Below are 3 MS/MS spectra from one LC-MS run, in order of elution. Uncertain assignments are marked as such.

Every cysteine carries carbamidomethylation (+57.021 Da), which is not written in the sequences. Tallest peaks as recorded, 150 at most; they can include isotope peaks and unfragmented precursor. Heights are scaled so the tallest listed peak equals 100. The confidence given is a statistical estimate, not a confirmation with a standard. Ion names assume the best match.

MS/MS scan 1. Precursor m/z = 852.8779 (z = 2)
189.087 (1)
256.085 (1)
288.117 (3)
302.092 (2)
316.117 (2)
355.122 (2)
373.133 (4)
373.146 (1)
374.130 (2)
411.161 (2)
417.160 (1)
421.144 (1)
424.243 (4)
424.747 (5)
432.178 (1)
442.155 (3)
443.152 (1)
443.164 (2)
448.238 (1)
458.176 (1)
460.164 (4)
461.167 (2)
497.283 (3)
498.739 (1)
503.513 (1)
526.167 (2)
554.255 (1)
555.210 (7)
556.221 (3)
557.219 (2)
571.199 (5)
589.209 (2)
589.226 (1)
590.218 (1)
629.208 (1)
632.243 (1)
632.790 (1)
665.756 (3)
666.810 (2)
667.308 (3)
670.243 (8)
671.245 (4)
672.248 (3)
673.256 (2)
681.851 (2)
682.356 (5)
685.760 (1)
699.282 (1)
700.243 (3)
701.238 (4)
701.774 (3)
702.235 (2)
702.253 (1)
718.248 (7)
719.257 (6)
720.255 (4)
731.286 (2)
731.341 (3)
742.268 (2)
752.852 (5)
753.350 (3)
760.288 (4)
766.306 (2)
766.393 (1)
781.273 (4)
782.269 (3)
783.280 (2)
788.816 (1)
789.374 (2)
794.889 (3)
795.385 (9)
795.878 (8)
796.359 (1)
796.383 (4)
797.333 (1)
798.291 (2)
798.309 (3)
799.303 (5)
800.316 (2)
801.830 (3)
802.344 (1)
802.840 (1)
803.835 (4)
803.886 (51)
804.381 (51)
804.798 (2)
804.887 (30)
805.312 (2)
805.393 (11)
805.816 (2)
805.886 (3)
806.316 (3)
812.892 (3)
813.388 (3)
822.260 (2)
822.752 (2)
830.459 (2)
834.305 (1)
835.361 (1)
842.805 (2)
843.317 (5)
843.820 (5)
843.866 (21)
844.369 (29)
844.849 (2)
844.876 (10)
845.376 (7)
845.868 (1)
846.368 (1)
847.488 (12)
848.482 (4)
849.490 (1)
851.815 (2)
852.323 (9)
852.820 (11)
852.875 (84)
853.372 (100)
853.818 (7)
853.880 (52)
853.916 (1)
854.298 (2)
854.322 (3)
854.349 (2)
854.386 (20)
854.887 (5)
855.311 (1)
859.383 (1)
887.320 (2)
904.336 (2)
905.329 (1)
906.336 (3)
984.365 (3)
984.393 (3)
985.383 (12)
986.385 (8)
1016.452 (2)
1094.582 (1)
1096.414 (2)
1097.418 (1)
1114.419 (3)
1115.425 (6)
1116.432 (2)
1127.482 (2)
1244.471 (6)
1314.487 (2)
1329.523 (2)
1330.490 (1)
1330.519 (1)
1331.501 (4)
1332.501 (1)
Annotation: no ion series assigned
Potential peptides: not identified

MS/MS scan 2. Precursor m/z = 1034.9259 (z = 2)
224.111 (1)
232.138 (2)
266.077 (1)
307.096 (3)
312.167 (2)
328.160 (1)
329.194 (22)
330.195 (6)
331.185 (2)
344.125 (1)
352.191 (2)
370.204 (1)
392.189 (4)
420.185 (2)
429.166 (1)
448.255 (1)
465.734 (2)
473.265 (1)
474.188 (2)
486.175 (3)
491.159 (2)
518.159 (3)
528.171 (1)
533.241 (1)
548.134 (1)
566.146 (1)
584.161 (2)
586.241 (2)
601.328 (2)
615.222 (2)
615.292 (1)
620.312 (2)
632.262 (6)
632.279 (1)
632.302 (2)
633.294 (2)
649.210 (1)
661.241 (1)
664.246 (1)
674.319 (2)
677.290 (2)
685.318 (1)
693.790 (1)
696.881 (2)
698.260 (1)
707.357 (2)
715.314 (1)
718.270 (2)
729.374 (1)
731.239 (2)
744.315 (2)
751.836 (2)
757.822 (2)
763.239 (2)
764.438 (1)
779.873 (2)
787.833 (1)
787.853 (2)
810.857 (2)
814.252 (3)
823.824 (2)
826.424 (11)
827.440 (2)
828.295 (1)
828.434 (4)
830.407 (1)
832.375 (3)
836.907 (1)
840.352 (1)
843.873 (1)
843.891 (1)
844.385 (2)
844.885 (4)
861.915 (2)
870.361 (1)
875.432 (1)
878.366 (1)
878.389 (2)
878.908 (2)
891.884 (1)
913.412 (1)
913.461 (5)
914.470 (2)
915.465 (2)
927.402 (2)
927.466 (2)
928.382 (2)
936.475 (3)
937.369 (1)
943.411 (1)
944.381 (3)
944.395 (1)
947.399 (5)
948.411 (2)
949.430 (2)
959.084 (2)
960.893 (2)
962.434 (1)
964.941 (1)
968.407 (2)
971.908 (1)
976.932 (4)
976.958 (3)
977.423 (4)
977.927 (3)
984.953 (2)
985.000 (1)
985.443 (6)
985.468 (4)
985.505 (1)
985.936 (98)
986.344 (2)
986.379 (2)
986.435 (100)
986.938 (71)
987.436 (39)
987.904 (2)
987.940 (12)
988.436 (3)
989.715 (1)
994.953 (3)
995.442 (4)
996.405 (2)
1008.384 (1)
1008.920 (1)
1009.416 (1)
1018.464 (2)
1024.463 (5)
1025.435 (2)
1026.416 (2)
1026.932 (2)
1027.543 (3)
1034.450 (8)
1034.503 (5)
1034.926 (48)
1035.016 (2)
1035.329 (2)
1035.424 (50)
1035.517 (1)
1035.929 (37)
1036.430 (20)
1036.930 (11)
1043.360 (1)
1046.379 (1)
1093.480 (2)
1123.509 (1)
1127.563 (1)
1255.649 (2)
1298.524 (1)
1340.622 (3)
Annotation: no ion series assigned
Potential peptides: unassigned

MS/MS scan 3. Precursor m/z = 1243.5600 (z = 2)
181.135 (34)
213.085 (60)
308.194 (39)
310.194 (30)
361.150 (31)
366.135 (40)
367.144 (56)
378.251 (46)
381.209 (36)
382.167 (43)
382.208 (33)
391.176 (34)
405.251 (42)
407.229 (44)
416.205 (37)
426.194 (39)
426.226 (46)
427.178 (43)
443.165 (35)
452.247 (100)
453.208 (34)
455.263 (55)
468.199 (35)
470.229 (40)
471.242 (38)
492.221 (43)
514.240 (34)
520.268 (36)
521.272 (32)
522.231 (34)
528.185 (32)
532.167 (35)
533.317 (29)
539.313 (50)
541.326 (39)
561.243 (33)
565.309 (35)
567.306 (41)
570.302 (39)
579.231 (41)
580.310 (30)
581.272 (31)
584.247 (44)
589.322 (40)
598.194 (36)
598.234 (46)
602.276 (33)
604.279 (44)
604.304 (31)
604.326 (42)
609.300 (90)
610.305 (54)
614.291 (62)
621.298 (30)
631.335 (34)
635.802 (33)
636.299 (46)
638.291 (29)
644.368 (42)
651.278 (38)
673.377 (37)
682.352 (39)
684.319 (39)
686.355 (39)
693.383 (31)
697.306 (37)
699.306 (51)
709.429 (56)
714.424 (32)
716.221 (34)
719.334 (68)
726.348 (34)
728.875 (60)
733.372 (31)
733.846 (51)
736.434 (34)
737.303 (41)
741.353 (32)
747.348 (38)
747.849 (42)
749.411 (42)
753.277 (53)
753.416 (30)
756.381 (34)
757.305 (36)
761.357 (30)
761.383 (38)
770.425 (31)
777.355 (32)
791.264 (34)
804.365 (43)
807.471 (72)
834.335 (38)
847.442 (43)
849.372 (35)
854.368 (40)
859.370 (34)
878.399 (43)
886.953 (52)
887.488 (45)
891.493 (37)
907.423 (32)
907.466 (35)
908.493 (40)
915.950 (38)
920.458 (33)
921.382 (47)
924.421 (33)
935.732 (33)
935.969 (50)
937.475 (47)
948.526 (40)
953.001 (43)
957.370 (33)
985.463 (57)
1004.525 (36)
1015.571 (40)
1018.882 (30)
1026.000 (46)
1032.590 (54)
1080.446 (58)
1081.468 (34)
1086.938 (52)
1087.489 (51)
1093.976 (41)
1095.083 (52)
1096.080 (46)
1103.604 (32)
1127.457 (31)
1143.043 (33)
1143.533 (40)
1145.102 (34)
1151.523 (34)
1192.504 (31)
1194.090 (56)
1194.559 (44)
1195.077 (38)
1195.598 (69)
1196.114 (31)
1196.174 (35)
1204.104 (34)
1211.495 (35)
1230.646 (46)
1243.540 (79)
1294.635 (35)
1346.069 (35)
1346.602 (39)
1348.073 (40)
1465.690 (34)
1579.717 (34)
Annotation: no ion series assigned
Potential peptides: none found

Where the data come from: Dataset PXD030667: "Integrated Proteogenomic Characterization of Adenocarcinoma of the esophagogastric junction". Organism(s): Homo sapiens. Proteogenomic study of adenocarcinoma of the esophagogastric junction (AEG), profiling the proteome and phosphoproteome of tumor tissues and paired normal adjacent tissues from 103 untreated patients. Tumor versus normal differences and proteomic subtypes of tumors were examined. The digest was prepared with trypsin. Acquisition was done on autoflex.